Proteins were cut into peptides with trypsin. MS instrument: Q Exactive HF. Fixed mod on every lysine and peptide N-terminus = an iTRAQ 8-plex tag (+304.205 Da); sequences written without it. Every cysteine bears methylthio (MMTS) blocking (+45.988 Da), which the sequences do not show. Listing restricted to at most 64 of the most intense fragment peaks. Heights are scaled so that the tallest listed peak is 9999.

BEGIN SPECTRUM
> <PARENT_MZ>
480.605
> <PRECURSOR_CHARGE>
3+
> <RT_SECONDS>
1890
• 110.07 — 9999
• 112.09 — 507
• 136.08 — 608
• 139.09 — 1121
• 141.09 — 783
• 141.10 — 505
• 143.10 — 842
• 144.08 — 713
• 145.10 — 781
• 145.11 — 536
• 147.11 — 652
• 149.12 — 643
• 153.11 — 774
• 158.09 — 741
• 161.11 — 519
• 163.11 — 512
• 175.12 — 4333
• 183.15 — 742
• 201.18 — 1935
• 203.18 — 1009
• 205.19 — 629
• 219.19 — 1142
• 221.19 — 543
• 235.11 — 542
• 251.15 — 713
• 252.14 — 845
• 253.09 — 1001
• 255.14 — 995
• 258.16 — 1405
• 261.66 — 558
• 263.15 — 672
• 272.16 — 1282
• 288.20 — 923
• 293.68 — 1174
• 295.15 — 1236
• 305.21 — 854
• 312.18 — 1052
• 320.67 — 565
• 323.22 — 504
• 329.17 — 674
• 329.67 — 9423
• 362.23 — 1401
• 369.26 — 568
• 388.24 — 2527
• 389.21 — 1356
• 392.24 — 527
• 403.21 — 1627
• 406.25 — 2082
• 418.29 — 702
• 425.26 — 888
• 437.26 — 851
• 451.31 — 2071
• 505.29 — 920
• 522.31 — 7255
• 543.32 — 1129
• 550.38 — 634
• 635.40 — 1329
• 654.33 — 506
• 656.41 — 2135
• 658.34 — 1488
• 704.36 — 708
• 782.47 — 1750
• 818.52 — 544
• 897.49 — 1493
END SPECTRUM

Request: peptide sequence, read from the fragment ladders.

For precursor m/z 480.605 and charge 3+: neutral mass 1438.793 Da.

y ions: C-terminus first, starting mass water plus a proton (19.018):
y1 175.12: +156.10 = R
y2 312.18: +137.06 = H
y3 425.26: +113.08 = L/I
y4 522.31: +97.05 = P
y5 635.40: +113.09 = L/I
y6 782.47: +147.07 = F
y7 897.49: +115.02 = D
Spacing between the final y ion and MH+: 542.31 = possibly H + T, after taking off the terminal +304.21 (order not shown)

From the N-terminus, the b series, with one proton (1.007) as its origin:
b2 543.32: +542.31 = possibly H + T, after taking off the terminal +304.21 (order not shown)
b3 658.34: +115.02 = D

Combined: [542.31 Da]DFLPLHR. These steps give only the mass of each gap. Any L could be I.

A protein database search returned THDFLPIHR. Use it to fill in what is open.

542.31: (itraq8)-TH, 542.312 by calculation
Its calculated mass is 1438.799 Da, and the precursor gives 1438.793.

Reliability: 99%
Interpreted peaks: {"y1 +R": 175.12, "y2 +H": 312.18, "y3 +I": 425.26, "y4 +P": 522.31, "y4^2+": 261.66, "y5 +L": 635.40, "y6 +F": 782.47, "y7 +D": 897.49, "b2 +TH": 543.32, "b3 +D": 658.34, "b3^2+": 329.67, "b4^2+ +F": 403.21, "y1-17": 158.09, "y2-17": 295.15, "y4-17": 505.29, "b2-18^2+": 263.15, "b3-18^2+": 320.67, "internal-IH": 251.15, "internal-HD": 253.09, "imm H": 110.07, "imm R-17": 112.09}